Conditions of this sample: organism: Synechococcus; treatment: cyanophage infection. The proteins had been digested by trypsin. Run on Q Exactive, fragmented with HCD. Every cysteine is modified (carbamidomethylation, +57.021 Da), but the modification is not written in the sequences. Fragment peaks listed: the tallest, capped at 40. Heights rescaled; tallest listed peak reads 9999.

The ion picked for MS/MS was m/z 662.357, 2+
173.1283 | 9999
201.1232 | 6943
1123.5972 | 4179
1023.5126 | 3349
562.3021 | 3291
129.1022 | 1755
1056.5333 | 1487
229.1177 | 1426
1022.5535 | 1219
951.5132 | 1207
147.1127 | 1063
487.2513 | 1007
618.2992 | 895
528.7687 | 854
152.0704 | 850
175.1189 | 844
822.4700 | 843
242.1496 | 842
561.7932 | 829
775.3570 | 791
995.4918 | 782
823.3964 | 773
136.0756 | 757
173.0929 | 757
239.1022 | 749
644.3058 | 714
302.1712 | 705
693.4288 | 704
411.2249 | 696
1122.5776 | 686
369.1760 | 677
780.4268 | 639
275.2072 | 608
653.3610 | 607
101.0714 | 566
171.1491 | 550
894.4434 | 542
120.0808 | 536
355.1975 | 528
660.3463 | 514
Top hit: TVTAEESAFLKK
Confidence in the match: 0.90
Competing matches: none found
Mods: none
Chemical formula: C59H98N14O20
Matched intensity: 62%
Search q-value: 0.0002
Fragment matches: y1+ (147.1127), y2+ (275.2072), y6+ (693.4288), y7+ (822.4700), y8+ (951.5132), y9+ (1022.5535), y10+ (1123.5972), y10++ (562.3021), b2+ (201.1232), b3+ (302.1712), y1-H2O+ (129.1022), b4-H2O+ (355.1975), a2+ (173.1283), precursor-H2O++ (653.3610), int(TA) (173.0929), imm F (120.0808)